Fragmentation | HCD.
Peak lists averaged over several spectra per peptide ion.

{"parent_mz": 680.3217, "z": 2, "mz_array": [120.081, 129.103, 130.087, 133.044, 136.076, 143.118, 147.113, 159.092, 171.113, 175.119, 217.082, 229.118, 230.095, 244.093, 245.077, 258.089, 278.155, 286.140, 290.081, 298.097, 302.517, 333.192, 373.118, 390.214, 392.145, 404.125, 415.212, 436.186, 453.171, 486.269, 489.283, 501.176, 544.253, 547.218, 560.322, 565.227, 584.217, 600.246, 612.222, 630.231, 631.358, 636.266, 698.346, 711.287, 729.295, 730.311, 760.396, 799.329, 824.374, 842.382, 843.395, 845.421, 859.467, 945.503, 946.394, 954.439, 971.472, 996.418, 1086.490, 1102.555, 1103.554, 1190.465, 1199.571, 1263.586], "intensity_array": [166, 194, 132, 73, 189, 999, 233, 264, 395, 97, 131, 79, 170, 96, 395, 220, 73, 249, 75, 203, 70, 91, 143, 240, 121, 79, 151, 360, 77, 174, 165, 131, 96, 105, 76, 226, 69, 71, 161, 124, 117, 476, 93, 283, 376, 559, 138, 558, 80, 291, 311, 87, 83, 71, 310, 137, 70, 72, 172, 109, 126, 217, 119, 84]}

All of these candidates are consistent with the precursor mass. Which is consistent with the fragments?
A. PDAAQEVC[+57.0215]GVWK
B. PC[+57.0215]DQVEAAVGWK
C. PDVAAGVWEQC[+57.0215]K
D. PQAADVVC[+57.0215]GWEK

B

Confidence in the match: 0.99
Ions assigned:
129.103: y1-H2O
130.087: y1-NH3
133.044: imm(C(cam))
147.113: y1
159.092: imm(W)
230.095: a2
258.089: b2
333.192: y2
373.118: b3
390.214: y3
404.125: internal C[+57.0215]DQ
489.283: y4
501.176: b4
560.322: y5
600.246: b5
631.358: y6
760.396: y7
859.467: y8
1102.555: y10
1103.554: y10 13C